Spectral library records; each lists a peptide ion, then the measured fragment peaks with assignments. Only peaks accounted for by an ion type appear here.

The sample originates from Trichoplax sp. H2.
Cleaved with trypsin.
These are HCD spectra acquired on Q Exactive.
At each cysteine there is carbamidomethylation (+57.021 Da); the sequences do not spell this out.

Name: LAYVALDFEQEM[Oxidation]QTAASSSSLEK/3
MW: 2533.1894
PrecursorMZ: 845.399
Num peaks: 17
120.081 100 Imm-F
129.102 33 y(1)-H2O
130.086 10 y(1)-NH3
136.076 60 Imm-Y
147.112 13 y(1)
157.133 13 a(2)
185.129 23 b(2)
334.176 9 int AYV
348.191 33 b(3)
476.270 11 y(4)
518.298 9 b(5)
563.305 9 y(5)
650.332 11 y(6)
737.370 27 y(7)
808.404 30 y(8)
879.439 8 y(9)
980.497 22 y(10)
Match probability: 90%

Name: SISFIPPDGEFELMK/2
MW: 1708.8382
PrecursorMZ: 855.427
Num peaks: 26
120.081 33 Imm-F
129.102 17 y(1)-H2O
130.086 3 y(1)-NH3
147.112 8 y(1)
173.128 38 a(2)
183.112 3 b(2)-H2O
201.123 42 b(2)
207.113 19 int SF-CO
233.164 9 int FI-CO
235.107 26 int SF
261.159 14 int FI
270.145 39 b(3)-H2O
288.155 19 b(3)
330.182 8 int ISF-H2O
348.191 7 int ISF
407.229 3 a(4)
417.212 72 b(4)-H2O
435.226 19 b(4)
530.296 3 b(5)-H2O
581.774 51 y(10)(2+)
643.273 3 int PPDGEF
667.348 4 y(5)
853.409 4 y(7)
1065.490 11 y(9)
1162.543 100 y(10)
1275.634 4 y(11)
Match probability: 99%

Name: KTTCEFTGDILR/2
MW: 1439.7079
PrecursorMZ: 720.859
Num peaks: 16
101.108 17 a(1)
120.081 36 Imm-F
133.043 23 Imm-C(cam)
158.092 20 y(1)-NH3
175.119 44 y(1)
212.139 36 b(2)-H2O
230.150 26 b(2)
401.289 77 y(3)
573.336 24 y(5)
674.382 34 y(6)
711.853 74 precursor-H2O(2+)
821.448 42 y(7)
950.493 47 y(8)
1110.529 63 y(9)
1211.565 100 y(10)
1312.620 75 y(11)
Match probability: 99%

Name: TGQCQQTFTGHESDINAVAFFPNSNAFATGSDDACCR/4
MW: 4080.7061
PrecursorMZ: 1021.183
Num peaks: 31
281.123 9 int PNS-H2O
285.156 9 int NAV
287.134 6 b(3)
299.136 17 int PNS
335.148 16 y(2)
413.177 36 int PNSN
484.215 71 int PNSNA
495.182 28 y(3)
566.217 32 y(4)
631.282 30 int PNSNAF
681.242 45 y(5)
789.321 14 b(14)(2+)
796.273 11 y(6)
863.334 41 y(16)-NH3(2+)
871.842 16 y(16)(2+)
883.303 42 y(7)
902.876 36 b(16)(2+)
929.880 26 b(17)-NH3(2+)
938.398 63 b(17)(2+)
940.321 100 y(8)
978.924 11 b(18)-H2O(2+)
987.939 38 b(18)(2+)
1014.442 13 b(19)-H2O(2+)
1023.448 17 b(19)(2+)
1041.377 100 y(9)
1088.487 16 b(20)-NH3(2+)
1096.993 12 b(20)(2+)
1112.409 81 y(10)
1259.483 57 y(11)
1725.667 10 y(16)-NH3
1742.685 32 y(16)
Match probability: 99%

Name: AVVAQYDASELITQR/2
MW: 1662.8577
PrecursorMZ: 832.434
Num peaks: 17
143.117 56 a(2)
171.113 100 b(2)
175.119 65 y(1)
199.181 13 int LI-CO
200.102 12 int AQ
215.138 13 int IT
227.176 9 int LI
270.181 59 b(3)
299.171 34 int VAQ
341.217 14 b(4)
404.225 61 y(3)
630.394 12 y(5)
846.469 21 y(7)
917.503 13 y(8)
1032.528 36 y(9)
1195.601 42 y(10)
1323.659 38 y(11)
Match probability: 99%

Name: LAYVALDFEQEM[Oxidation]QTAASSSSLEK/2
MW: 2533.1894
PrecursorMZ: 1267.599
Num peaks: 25
185.128 18 b(2)
235.106 13 int AY
235.141 21 int YV-CO
263.138 11 int YV
276.153 12 y(2)
284.195 25 int VAL
334.174 20 int AYV
348.190 94 b(3)
405.210 43 int AYVA
447.256 21 b(4)
476.267 19 y(4)
490.303 14 a(5)
518.297 50 b(5)
563.292 15 y(5)
631.376 19 b(6)
650.332 26 y(6)
737.365 100 y(7)
746.398 15 b(7)
808.402 69 y(8)
879.436 54 y(9)
980.483 45 y(10)
1255.572 21 y(12)
1512.678 24 y(14)
1641.734 16 y(15)
1903.802 17 y(17)
Match probability: 99%